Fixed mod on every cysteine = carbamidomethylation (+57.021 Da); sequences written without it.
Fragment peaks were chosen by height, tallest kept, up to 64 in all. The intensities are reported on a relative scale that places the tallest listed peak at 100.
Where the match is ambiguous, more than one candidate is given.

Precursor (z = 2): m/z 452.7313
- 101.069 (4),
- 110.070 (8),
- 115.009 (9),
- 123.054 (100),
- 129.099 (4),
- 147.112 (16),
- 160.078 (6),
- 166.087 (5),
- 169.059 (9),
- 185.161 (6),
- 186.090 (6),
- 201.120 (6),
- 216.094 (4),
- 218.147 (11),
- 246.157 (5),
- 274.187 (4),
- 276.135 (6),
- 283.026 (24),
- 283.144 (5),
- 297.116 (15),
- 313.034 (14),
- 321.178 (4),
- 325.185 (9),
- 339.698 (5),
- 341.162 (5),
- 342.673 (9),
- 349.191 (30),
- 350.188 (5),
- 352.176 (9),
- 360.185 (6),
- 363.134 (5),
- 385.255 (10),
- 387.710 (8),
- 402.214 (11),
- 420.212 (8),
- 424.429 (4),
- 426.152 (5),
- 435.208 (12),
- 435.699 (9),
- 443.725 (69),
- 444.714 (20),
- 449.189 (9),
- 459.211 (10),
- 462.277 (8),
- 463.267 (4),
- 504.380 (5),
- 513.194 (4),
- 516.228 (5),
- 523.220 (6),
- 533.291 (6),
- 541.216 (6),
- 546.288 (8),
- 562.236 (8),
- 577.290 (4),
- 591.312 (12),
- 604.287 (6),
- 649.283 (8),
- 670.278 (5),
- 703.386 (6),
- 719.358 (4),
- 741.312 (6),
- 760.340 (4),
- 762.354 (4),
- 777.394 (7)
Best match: QGQELMAK
Confidence: high
Modified residues: none | Formula: C37H65N11O13S | Matched intensity: 32% | Bonds covered: 6 of 7 | Protein match: GDH/6PGL endoplasmic bifunctional protein (H6PD, O95479) | Precursor neutral mass: 903.448 Da | Stretches of unproven order: Q1-G2
Marked peaks: 147.11 (y1 +K) | 218.15 (y2 +A) | 349.19 (y3 +M) | 462.28 (y4 +L) | 591.31 (y5 +E) | 719.36 (y6 +Q) | 360.19 (y6++) | 186.09 (b2 +QG) | 201.12 (y2-NH3) | 169.06 (b2-NH3) | 297.12 (b3-NH3) | 426.15 (b4-NH3) | 670.28 (b6-NH3) | 741.31 (b7-NH3) | 101.07 (a1) | 443.73 (p-H2O++)

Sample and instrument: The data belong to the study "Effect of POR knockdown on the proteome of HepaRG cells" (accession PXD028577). Sample source (organism): Homo sapiens. The sample: strain: HepaRG; material: differentiated HepaRG cells; genotype: vector control. Digested with trypsin. What were the spectra measured on? 6550 iFunnel Q-TOF LC/MS.